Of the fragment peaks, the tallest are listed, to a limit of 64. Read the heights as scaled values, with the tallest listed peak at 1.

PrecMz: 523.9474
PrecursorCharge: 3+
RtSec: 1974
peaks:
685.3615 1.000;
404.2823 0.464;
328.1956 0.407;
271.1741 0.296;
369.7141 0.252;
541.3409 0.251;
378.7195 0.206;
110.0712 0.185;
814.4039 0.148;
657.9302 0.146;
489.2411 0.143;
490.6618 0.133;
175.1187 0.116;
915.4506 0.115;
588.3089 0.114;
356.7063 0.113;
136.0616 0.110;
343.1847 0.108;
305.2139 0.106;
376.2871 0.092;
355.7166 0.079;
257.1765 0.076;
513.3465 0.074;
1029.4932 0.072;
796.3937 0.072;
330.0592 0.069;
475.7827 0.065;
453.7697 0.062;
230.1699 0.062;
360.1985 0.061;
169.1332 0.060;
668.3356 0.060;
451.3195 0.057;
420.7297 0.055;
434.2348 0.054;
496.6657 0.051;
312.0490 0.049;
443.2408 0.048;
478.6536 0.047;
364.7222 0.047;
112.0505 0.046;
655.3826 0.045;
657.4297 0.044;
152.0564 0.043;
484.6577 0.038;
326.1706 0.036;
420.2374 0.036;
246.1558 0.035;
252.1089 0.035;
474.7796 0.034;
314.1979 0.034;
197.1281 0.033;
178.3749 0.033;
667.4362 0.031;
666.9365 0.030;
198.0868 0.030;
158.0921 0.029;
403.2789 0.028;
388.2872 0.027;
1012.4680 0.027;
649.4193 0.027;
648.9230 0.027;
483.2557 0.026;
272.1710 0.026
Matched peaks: immonium H = 110.0712, y1-NH3 = 158.0921, int PV-CO = 169.1332, y1 = 175.1187, int PV = 197.1281, y2 = 246.1558, int HN = 252.1089, b2++ = 271.1741, whole tag = 305.2139, int EPV = 326.1706, b3++ = 328.1956, y6++ = 343.1847, y3 = 360.1985, b4-H2O++ = 369.7141, a1 = 376.2871, b4++ = 378.7195, b1 = 404.2823, b5-H2O++ = 434.2348, b5++ = 443.2408, b6-NH3++ = 483.2557, y4 = 489.2411, a2 = 513.3465, b2 = 541.3409, y5 = 588.3089, b3 = 655.3826, y6-NH3 = 668.3356, y6 = 685.3615, y7-H2O = 796.3937, y7 = 814.4039, y8 = 915.4506, y9-NH3 = 1012.4680, y9 = 1029.4932
Shortlist:
1. (+304.21)-VHNTEPVENAR (prob. 99%)
Mods: a TMTpro tag on the N-terminus; Formula: C60[13C]7H109N19[15N]2O22; Bond coverage: 10 of 10; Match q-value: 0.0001; Source protein: Nucleobindin-2 (Nucb2, P81117); Location: 34-44; Measured neutral mass: 1568.820 Da

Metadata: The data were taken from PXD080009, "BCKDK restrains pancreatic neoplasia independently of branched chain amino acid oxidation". The sample originates from Mus musculus. Conditions of this sample: material: pancreas tissue; extract: phosphopeptide enrichment (Fe-NTA). Digestion enzyme: trypsin. Acquired on Orbitrap Fusion Lumos with HCD.